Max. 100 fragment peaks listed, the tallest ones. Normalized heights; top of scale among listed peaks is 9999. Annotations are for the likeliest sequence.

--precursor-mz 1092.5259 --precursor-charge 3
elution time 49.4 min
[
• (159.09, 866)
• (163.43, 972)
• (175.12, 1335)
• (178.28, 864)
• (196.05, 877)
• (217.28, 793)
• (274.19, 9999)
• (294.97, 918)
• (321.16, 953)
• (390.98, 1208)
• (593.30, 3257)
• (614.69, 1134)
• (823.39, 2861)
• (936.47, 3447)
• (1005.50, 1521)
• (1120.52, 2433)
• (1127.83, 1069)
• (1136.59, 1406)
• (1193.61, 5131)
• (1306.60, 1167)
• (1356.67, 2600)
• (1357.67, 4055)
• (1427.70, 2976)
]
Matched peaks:
y(2)	274.19
y(11)	1193.61
y(12) 13C	1357.67
y(8)	936.47
y(5)	593.30
y(13)	1427.70
y(7)	823.39
y(12)	1356.67
b(10)	1120.52
b(9)	1005.50
y(10)	1136.59
y(1)	175.12
b(11)	1306.60
W immonium	159.09
Peptide matches:
- KVGYDNNTLDWGTAEALAYGSLLTEGFDVR (prob. 0.90)
PTMs: none
Chemical formula: C146H219N37O49
Intensity explained: 83%
Cleavages seen: 12 of 29
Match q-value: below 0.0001
Organism: Flavobacterium johnsoniae
Neutral mass: 3274.556 Da

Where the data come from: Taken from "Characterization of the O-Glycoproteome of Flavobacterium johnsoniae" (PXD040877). organism=Flavobacterium johnsoniae UW101. Sample details: strain: UW101; material: soluble fraction; extract: SDS-PAGE gel bands, trypsin digest. The protease used was trypsin. Measurements were performed with Orbitrap Fusion Lumos as the instrument.